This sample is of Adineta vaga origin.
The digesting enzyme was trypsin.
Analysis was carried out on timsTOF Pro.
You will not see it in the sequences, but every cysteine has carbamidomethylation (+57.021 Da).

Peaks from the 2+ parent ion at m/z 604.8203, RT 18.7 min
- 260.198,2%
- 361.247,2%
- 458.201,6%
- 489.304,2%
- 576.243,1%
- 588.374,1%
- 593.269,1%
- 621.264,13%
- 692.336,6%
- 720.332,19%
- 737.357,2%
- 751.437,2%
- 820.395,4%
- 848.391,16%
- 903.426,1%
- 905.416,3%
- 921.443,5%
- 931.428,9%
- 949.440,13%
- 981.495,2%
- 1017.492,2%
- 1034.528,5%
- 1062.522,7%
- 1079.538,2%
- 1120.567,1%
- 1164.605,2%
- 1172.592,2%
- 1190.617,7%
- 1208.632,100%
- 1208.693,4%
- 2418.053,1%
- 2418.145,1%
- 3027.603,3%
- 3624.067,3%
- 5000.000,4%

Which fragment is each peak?
y2 (260.198) | y3 (361.247) | y4 (489.304) | y5 (588.374) | y6 (751.437) | y8 (981.495) | b4 (458.201) | b5 (621.264) | b6 (720.332) | b7 (848.391) | b8 (949.440) | b9 (1062.522) | y9-NH3 (1120.567) | b8-H2O (931.428) | a5 (593.269) | a6 (692.336) | a7 (820.395) | a8 (921.443) | a9 (1034.528) | p (1208.632)

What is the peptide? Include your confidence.
ARDDYVQTLK
Conf.: 99%